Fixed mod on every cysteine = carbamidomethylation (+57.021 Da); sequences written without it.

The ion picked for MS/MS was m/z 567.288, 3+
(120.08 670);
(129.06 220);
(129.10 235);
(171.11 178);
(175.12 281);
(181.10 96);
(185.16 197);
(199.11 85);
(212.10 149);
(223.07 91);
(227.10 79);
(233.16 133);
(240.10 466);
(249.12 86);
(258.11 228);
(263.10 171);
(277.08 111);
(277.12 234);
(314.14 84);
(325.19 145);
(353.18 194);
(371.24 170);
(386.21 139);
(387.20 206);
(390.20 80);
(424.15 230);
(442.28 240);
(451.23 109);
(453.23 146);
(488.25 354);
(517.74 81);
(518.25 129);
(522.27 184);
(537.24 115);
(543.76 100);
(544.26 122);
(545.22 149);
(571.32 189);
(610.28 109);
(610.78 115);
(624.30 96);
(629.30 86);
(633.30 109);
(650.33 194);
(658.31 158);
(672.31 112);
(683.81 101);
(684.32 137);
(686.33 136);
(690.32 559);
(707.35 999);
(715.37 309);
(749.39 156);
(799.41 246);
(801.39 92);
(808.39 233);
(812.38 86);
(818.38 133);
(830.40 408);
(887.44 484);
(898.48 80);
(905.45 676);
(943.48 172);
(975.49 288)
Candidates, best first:
1. ASQEEIVLDGSEAPVR	99%
Modified residues: none | Bond coverage: 8 of 15 | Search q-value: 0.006 | Source protein: Tripeptidyl-peptidase 2 (KIW84_065364, A0A9D5A9N1) | Position in protein: 878-893 | Measured neutral mass: 1698.842 Da | Residues the ladder does not order: A1-E5, I6-V7, G10-S11, P14-V15
Fragment matches: y1 (175.12) | y3 (371.24) | y4 (442.28) | y5 (571.32) | y7 (715.37) | y8 (830.40) | y9 (943.48) | b5 (545.22) | y8-18 (812.38)

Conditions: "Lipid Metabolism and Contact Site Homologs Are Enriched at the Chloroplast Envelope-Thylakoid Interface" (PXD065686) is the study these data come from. organism=Lathyrus oleraceus. Digested with trypsin. Mass spectrometer used: Orbitrap Eclipse.